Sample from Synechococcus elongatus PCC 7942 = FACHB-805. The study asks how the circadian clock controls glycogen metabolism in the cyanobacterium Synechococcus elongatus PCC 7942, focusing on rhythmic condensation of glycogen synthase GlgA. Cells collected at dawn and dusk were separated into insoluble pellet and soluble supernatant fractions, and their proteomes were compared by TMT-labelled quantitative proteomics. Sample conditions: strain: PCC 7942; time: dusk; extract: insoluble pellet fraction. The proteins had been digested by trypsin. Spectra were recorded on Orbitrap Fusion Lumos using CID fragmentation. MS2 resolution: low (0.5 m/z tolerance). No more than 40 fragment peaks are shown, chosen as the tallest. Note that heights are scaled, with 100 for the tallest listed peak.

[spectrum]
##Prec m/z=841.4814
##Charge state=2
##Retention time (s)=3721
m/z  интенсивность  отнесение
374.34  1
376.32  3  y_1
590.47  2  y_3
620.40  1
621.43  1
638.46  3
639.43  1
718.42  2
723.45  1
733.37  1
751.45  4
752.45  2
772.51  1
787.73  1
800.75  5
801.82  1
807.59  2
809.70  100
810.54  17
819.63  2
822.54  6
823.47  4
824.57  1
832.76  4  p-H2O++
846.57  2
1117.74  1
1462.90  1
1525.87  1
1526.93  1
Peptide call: (+229.16)-TSM(+15.99)GTLGAQTLK(+229.16), 0.90
Monoisotopic mass: 1680.9486 Da
Precursor error: -0.2 ppm